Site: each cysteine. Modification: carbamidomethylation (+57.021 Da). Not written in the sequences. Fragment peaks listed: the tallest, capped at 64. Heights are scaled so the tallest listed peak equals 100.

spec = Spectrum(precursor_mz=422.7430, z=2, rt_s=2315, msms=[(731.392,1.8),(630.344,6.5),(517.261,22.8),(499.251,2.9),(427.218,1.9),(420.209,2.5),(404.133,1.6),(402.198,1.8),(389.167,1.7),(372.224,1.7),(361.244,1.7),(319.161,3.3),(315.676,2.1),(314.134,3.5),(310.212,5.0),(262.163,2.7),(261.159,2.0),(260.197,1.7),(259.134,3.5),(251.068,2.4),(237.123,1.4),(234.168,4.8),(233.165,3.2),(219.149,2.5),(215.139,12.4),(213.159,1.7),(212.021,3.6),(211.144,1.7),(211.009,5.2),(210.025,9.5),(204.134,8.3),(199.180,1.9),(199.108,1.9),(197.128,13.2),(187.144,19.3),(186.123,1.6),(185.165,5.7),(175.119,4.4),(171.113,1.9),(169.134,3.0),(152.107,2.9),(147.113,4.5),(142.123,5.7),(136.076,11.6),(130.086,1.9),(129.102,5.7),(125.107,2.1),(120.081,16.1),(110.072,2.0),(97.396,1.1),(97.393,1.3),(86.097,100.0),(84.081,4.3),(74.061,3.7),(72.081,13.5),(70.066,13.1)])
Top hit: LTLPTDGK (high, 99%)
Modified residues: none
Intensity explained: 68%
Backbone bonds with an ion: 7 of 7
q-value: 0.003
Protein: Perilipin (PLOB_00000791, A0ABN8N6X8)
Termini: one end was not made by the enzyme
Residues whose order the peaks leave open: none
Fragment matches:
mz,ion
147.113,y1
204.134,y2
319.161,y3
420.209,y4
517.261,y5
259.134,y5²⁺
630.344,y6
315.676,y6²⁺
731.392,y7
215.139,b2
129.102,y1-H2O
130.086,y1-NH3
186.123,y2-H2O
402.198,y4-H2O
499.251,y5-H2O
197.128,b2-H2O
310.212,b3-H2O
187.144,a2
171.113,int. PT-CO
199.108,int. PT
211.144,int. LP
314.134,int. PTD
427.218,int. LPTD
70.066,imm P
74.061,imm T
84.081,imm K-NH3
86.097,imm L/I

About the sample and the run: Sample source (organism): Porites lobata. Recorded for this sample: material: coral fragment; extract: host S9 post-mitochondrial protein fraction, tryptic digest. Enzyme used for proteolysis: trypsin. Spectra were acquired by HCD fragmentation; the instrument was Q Exactive.